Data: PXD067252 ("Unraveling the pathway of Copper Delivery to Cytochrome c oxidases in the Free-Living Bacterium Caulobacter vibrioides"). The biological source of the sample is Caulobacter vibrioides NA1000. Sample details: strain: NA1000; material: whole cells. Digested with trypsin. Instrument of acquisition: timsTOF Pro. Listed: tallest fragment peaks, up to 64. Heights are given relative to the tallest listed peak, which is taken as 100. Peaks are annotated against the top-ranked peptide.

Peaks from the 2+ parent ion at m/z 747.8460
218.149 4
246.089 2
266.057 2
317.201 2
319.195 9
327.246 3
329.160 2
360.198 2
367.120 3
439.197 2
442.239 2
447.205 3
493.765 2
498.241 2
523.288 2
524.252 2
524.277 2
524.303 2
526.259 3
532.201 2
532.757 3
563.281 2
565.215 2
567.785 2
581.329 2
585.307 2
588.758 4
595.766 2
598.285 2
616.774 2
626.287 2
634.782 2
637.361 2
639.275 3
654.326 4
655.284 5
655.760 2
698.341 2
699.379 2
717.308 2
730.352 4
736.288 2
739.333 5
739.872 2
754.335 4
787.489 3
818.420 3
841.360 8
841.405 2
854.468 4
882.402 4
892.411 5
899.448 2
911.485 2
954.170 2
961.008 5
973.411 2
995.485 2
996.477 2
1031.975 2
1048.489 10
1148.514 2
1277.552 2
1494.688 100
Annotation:
- y2+, 218.149
- y3+, 319.195
- b3+, 329.160
- y5+, 523.288
- b9++, 588.758
- b10++, 639.275
- y6+, 654.326
- b5+, 655.284
- prec-NH3++, 739.333
- b6+, 841.360
- y9-H2O+, 1148.514
- b10+, 1277.552
- prec+, 1494.688
Peptide matches:
* GRDYYWMGFTAK: 99%
Mods: none | Elemental formula: C70H95N17O18S | Calculated mass: 1493.6762 Da | Explained intensity: 55% | Backbone bonds with an ion: 6 of 11